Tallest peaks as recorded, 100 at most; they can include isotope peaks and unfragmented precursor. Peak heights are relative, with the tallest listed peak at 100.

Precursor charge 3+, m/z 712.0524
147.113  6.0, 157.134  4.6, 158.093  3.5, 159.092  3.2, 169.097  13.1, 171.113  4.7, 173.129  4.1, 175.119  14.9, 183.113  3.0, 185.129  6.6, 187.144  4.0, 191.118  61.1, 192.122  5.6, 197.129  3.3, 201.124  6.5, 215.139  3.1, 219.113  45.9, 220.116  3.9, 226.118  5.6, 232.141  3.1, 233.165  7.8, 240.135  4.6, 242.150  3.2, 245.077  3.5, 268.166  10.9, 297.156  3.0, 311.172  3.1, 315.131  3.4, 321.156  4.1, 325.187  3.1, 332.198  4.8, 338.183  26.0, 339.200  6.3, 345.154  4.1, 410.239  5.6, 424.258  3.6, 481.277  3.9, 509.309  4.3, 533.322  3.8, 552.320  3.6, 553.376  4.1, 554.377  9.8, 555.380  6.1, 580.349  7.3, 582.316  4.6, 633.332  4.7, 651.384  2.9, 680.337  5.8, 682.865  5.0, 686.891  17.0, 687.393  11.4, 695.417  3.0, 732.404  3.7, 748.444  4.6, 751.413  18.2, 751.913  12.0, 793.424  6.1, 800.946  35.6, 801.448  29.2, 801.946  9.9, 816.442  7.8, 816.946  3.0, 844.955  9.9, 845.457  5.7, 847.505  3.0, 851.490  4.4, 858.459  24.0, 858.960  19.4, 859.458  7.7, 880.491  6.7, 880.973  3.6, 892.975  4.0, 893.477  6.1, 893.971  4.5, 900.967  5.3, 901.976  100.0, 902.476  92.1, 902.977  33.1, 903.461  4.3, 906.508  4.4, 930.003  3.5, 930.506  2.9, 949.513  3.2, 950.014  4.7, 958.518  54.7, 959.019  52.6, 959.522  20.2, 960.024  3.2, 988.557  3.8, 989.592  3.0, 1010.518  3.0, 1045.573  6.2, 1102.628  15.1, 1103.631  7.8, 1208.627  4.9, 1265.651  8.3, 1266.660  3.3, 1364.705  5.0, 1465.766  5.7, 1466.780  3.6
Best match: AFISDVENRPVLLNVEYR
Certainty: almost certain, 99%
Modified residues: none | Formula: C96H152N26O29 | Error: +6.3 ppm | Share of listed intensity explained: 73% | Bond coverage: 12 of 17 | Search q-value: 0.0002 | Stretches of unproven order: A1-F2, N8-R9, P10-V11, N14-E16
Interpreted peaks:
ion	m/z
y1-NH3	158.09
IS-CO internal	173.13
y1	175.12
IS-H2O internal	183.11
a2	191.12
a2+i	192.12
PV internal	197.13
IS internal	201.12
b2	219.11
b2+i	220.12
y2-NH3	321.16
b3	332.20
y2	338.18
y5	680.34
y11^2	686.89
y11^2+i	687.39
y12^2	751.41
y12^2+i	751.91
y6	793.42
y13^2	800.95
y13^2+i	801.45
y13^2+2i	801.95
y14^2	858.46
y14^2+i	858.96
y14^2+2i	859.46
y15-H2O^2	892.98
y15-H2O^2+i	893.48
y15-H2O^2+2i	893.97
y15^2	901.98
y15^2+i	902.48
y15^2+2i	902.98
y7	906.51
y16-H2O^2	949.51
y16-NH3^2	950.01
y16^2	958.52
y16^2+i	959.02
y16^2+2i	959.52
y16^2+3i	960.02
y8-NH3	988.56
y9	1102.63
y9+i	1103.63

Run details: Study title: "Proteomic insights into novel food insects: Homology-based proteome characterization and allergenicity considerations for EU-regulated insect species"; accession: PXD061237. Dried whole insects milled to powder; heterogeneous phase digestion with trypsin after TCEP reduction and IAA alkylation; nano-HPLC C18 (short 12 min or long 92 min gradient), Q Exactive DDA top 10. Experimental condition: material: dried whole insect powder. For digestion, trypsin was used. Acquisition instrument: Q Exactive HF.